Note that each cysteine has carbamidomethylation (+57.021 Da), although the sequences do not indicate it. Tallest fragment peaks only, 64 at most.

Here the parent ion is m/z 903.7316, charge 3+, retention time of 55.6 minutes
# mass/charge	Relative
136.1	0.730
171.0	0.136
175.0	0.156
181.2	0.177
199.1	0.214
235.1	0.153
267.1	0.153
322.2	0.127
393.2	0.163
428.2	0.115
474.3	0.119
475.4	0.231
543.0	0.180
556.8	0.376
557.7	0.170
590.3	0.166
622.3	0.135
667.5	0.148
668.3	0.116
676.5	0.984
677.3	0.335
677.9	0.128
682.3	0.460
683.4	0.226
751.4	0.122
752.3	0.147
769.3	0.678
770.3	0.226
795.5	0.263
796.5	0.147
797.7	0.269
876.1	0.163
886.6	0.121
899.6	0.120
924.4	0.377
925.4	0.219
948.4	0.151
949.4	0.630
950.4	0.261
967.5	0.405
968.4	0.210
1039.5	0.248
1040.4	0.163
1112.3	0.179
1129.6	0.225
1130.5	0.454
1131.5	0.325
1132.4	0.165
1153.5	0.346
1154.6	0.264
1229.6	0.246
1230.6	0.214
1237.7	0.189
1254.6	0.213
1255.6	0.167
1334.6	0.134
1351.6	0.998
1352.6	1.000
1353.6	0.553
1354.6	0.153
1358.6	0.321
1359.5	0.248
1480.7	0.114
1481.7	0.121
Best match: HQ[Deamidated]PQ[Deamidated]EFPTYVEPTNDEICEAFR
Est. probability: 98%
Mods: deamidation on Q2 and deamidation on Q4
Formula: C119H169N29O42S
Precursor mass error: +1.1 ppm
Matched intensity: 66%
Bond coverage: 16 of 21
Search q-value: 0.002
Ions assigned: 136.1 = Y immonium; 175.0 = y1+; 267.1 = b2+; 322.2 = y2+; 393.2 = y3+; 622.3 = b5+; 667.5 = y11-H2O++; 676.5 = y11++; 682.3 = y5+; 683.4 = y5+ M+1; 751.4 = b6-H2O+; 752.3 = b6-NH3+; 769.3 = b6+; 770.3 = b6+ M+1; 795.5 = y6+; 796.5 = y6+ M+1; 924.4 = y7+; 925.4 = y7+ M+1; 967.5 = b8+; 968.4 = b8+ M+1; 1039.5 = y8+; 1040.4 = y8+ M+1; 1130.5 = b9+; 1131.5 = b9+ M+1; 1153.5 = y9+; 1154.6 = y9+ M+1; 1229.6 = b10+; 1230.6 = b10+ M+1; 1254.6 = y10+; 1255.6 = y10+ M+1; 1351.6 = y11+; 1352.6 = y11+ M+1; 1358.6 = b11+; 1359.5 = b11+ M+1; 1480.7 = y12+; 1481.7 = y12+ M+1

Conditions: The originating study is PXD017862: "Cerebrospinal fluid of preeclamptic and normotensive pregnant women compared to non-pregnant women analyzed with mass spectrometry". organism=Homo sapiens. The sample: material: cerebrospinal fluid. The protein sample was treated with trypsin for digestion. These are HCD spectra acquired on Orbitrap Fusion Lumos. Low-resolution MS/MS; allow 0.5 m/z on fragment masses.